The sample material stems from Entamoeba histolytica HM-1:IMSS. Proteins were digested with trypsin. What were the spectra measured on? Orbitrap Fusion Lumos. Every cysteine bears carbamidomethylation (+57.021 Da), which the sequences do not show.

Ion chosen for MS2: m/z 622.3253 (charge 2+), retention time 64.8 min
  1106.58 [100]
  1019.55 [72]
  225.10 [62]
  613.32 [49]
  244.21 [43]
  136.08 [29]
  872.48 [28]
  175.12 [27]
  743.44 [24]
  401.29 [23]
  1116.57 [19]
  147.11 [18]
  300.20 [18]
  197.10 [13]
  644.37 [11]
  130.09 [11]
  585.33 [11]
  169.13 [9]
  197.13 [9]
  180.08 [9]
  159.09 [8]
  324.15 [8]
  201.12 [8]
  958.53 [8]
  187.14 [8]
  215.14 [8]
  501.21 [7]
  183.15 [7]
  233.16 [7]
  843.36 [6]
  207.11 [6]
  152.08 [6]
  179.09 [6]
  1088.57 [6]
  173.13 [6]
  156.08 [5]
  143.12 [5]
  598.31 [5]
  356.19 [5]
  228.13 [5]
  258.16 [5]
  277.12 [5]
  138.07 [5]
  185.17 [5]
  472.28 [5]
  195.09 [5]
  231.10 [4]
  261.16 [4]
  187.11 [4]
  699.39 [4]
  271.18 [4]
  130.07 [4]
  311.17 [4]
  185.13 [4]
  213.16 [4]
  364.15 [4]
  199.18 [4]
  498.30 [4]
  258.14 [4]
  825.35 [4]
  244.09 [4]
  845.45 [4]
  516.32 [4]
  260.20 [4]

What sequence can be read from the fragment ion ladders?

Precursor at m/z 622.3253 and 2+, hence neutral mass 1242.636 Da.

The y ladder begins at 19.018 (water plus a proton) and is read from the C-terminus:
y1 175.12: +156.10 = R
y3 401.29: +226.17 = perhaps L/I + L/I
y4 516.32: +115.03 = D
y5 644.37: +128.05 = Q
y6 743.44: +99.07 = V
y7 872.48: +129.04 = E
y8 1019.55: +147.07 = F
y9 1106.58: +87.03 = S
Last y -> MH+ (whole peptide): 137.06 = H

Start at 1.007 (a proton) and follow the b series from the N-terminus:
b2 225.10: +224.09 = maybe H + S; order not shown
b4 501.21: +276.11 = maybe E + F; order not shown
b 843.36: +342.15 = unidentified residues
Between the last b ion and the whole peptide (MH+ - H2O): 382.27 = unidentified residues

So far the sequence reads HSFEVQD<226.17>R, with masses in place of the unread parts.

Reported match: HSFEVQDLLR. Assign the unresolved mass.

226.17 = LL (calculated 226.168)
Its calculated mass is 1242.636 Da, and the precursor gives 1242.636.

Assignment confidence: high, 99%
Annotated peaks:
y1: 175.12
a2: 197.10
b2: 225.10
VQ internal: 228.13
QD internal: 244.09
y2-NH3: 271.18
FE internal: 277.12
SFE internal: 364.15
y3: 401.29
y4-H2O: 498.30
b4: 501.21
y4: 516.32
prec-H2O²⁺: 613.32
y5: 644.37
y6: 743.44
b7-H2O: 825.35
b7: 843.36
y7: 872.48
y8: 1019.55
y9-H2O: 1088.57
y9: 1106.58